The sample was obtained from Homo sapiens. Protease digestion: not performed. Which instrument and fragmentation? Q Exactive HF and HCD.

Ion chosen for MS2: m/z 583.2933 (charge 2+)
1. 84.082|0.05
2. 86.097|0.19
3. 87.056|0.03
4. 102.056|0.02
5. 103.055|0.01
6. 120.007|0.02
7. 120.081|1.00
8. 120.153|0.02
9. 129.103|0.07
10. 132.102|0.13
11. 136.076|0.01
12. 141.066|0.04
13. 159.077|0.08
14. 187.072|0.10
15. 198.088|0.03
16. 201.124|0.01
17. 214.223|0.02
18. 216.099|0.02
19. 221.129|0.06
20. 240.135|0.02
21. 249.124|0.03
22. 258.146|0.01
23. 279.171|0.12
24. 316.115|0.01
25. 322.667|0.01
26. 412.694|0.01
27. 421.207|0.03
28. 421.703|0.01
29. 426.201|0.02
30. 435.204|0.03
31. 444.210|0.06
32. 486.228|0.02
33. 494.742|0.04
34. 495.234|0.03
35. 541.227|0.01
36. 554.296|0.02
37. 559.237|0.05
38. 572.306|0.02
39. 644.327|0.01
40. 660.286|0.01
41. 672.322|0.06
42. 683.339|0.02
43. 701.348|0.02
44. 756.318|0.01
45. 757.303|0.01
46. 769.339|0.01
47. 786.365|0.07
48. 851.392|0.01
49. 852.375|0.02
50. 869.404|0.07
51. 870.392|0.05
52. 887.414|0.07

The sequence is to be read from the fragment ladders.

Given a precursor m/z of 583.2933 and a charge of 2+, the neutral mass equals 1164.572 Da.

With a proton (1.007) as the starting point, the b ladder from the N-terminus reads:
b 187.072: +186.065 = a gap, perhaps W, or A + D, or E + G
b 316.115: +129.043 = E
b 444.210: +128.095 = K
b 559.237: +115.027 = D
b 672.322: +113.085 = L/I
b 786.365: +114.043 = N
b 887.414: +101.049 = T
Mass difference, last b ion to MH+ minus H2O: 260.15 = a gap, perhaps F + L/I

So far the sequence reads [186.065 Da]EKDLNT[260.15 Da], with masses in place of the unread parts. L = Leu or Ile.

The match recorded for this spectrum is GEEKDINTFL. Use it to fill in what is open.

The gap of 186.065 is GE, calculated 186.064.
The gap of 260.15 is FL, calculated 260.152.
The peptide's calculated mass is 1164.566 Da.

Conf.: confident, 99%
Annotation: imm F at 120.081, imm L/I at 86.097, y1+ at 132.102, y2+ at 279.171, b2+ at 187.072, a2+ at 159.077, b8-H2O+ at 869.404, b7+ at 786.365, b8+ at 887.414, b6+ at 672.322, int(TF-CO) at 221.129, b4+ at 444.210, b8-NH3+ at 870.392, b5+ at 559.237, imm K-NH3 at 84.082, b8-H2O++ at 435.204, int(NT-H2O) at 198.088, imm N at 87.056, int(TF) at 249.124, int(EK-H2O) at 240.135, int(NT) at 216.099, b4-H2O+ at 426.201, imm E at 102.056, int(EK) at 258.146, b5-H2O+ at 541.227, a6+ at 644.327, b3+ at 316.115, b7-NH3+ at 769.339